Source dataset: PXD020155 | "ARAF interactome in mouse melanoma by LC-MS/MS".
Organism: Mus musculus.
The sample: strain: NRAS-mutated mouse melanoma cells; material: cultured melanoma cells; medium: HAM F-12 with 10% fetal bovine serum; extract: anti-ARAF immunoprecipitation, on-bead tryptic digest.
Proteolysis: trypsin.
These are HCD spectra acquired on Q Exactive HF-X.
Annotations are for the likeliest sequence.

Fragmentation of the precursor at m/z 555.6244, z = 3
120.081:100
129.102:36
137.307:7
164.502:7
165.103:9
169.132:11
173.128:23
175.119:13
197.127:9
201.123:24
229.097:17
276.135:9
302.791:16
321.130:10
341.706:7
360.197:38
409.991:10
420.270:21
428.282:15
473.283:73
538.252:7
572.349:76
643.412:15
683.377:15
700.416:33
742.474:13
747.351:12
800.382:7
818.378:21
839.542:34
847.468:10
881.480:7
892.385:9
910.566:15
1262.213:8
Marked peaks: immonium F 120.081, y1 175.119, internal FQ 276.135, y3 360.197, y4 473.283, y5 572.349, y6-NH3 683.377, y6 700.416, b7 747.351, b8-H2O 800.382, b8 818.378, y7 847.468
Leading candidate: VATM[Oxidation]AWAAFQVLANR
Est. probability: 0.98
Runners-up: none found
Mods: oxidation on M4 | Elemental formula: C75H117N21O20S | Monoisotopic mass: 1663.8504 Da | Precursor mass error: +0.6 ppm | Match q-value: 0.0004 | Species: Mus musculus | Precursor neutral mass: 1663.851 Da